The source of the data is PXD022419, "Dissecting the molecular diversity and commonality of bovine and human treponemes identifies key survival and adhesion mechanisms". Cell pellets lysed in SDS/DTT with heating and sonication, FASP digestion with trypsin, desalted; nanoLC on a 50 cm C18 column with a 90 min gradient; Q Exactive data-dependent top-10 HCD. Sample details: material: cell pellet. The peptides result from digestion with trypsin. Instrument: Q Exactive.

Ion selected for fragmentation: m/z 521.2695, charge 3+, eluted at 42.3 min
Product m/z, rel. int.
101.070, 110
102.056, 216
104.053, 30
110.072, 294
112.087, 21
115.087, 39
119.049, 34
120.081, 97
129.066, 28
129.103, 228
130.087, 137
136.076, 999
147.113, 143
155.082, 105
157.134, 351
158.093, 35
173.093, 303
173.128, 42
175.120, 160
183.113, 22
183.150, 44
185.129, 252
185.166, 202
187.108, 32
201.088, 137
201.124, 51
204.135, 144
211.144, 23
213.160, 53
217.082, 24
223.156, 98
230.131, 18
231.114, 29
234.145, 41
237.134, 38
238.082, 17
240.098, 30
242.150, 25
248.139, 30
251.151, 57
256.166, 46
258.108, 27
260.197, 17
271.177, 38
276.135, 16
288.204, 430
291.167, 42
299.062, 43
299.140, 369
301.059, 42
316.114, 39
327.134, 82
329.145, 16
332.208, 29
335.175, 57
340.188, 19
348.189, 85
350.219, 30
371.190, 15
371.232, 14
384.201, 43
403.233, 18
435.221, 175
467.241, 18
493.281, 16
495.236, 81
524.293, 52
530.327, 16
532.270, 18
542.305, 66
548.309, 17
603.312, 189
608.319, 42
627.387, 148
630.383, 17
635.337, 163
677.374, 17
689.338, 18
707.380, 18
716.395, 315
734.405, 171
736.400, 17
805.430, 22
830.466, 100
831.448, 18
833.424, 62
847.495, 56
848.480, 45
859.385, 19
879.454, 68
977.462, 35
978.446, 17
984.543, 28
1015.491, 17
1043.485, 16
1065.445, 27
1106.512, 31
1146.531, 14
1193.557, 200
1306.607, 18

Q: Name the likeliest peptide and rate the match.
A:
- LAALSEEEREVMGK - almost certain, 99%

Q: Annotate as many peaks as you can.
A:
157.13 a2+
185.13 b2+
129.10 y1-H2O+
102.06 immonium E
1193.56 y10+
204.14 y2+
147.11 y1+
130.09 y1-NH3+
335.18 y3+
256.17 b3+
187.11 y2-NH3+
1106.51 y9+
104.05 immonium M
112.09 immonium R-NH3
689.34 y12++
Apparently also in the isolation window: AEQFVHIVSISGGSK, 3+, precursor 520.28. Ions: b2+ 201.09, y2+ 234.15, y3+ 291.17, b3+ 329.15, y4+ 348.19, y5+ 435.22, y7+ 635.34, y8+ 734.41, y9+ 847.50, y10+ 984.54